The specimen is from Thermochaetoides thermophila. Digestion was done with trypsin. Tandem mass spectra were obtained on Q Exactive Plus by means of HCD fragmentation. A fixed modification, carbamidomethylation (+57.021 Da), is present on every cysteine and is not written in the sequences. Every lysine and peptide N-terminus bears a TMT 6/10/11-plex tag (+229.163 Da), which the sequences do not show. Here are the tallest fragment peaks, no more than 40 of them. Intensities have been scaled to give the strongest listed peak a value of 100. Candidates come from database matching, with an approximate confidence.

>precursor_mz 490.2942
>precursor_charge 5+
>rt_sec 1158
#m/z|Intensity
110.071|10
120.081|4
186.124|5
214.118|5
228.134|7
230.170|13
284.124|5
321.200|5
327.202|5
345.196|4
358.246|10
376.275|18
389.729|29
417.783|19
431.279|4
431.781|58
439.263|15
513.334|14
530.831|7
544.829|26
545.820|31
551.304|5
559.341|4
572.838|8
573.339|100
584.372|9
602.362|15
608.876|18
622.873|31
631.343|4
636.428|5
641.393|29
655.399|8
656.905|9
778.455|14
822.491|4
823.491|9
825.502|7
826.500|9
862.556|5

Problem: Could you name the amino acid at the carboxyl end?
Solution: K (lysine).

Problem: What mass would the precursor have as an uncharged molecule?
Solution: Neutral mass = 5 × (m/z − 1.00728) = 2446.435 Da.

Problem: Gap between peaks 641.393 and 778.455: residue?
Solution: Subtraction gives 137.062, which matches the residue mass of histidine (H) (137.059).

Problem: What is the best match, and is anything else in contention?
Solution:
  KAGFPEGVINVVHGAHK [99%]

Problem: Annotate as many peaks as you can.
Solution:
- 376.275: y1
- 513.334: y2
- 584.372: y3
- 641.393: y4
- 321.200: y4^2+
- 778.455: y5
- 389.729: y5^2+
- 439.263: y6^2+
- 545.820: y8^2+
- 602.362: y9^2+
- 358.246: b3^2+
- 862.556: b4
- 431.781: b4^2+
- 544.829: b6^2+
- 573.339: b7^2+
- 622.873: b8^2+
- 826.500: b12-H2O^2+
- 186.124: int(NV-CO)
- 214.118: int(NV)
- 228.134: int(IN)
- 284.124: int(PEG)
- 327.202: int(VIN)
- 110.071: imm H
- 120.081: imm F
- 230.170: whole tag

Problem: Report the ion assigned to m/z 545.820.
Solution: The ion y8^2+ accounts for m/z 545.820: the last 8 residues (NVVHGAHK), charge 2+.

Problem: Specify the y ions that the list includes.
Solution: y1, y2, y3, y4, y5, y6, y8 and y9.